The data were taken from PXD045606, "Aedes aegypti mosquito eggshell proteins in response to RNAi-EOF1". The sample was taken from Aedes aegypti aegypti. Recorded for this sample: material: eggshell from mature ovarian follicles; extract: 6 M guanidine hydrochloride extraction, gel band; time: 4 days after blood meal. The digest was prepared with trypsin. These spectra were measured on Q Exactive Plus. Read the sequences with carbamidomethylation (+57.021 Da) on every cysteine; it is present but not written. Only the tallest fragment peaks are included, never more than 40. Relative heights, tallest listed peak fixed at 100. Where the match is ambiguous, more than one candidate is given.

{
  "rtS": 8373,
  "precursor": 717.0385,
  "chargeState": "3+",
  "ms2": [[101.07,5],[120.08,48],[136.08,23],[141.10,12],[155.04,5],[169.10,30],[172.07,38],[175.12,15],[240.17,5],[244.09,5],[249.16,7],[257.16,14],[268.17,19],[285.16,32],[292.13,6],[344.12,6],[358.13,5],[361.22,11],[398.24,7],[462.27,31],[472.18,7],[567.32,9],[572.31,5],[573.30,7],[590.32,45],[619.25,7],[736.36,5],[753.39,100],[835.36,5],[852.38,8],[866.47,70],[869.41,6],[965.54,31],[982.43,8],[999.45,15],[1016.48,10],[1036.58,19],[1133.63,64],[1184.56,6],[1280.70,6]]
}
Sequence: GNILNNDQFPAVLYQTSVR
Confidence: almost certain, 99%
Modifications: none
Formula: C95H149N27O30
Precursor mass error: -1.3 ppm
Bond coverage: 13 of 18
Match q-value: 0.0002
Protein match: Uncharacterized protein (110675228, A0A6I8U7W3)
Location: 175-193
Precursor neutral mass: 2148.094 Da
Residues the ladder does not order: G1-N2, N5-Q8, S17-V18
Assignments:
101.07	imm. Q
120.08	imm. F
136.08	imm. Y
141.10	internal-PA-CO
155.04	b2-NH3
169.10	internal-PA
172.07	b2
175.12	y1
244.09	internal-DQ
257.16	a3
268.17	internal-PAV
285.16	b3
292.13	internal-YQ
344.12	internal-NND
358.13	internal-NDQ
361.22	y3
398.24	b4
462.27	y4
472.18	internal-NNDQ
567.32	y10++
572.31	y5-H2O
573.30	y5-NH3
590.32	y5
736.36	y6-NH3
753.39	y6
852.38	b8-NH3
866.47	y7
869.41	b8
965.54	y8
999.45	b9-NH3
1016.48	b9
1036.58	y9
1133.63	y10
1184.56	b11
1280.70	y11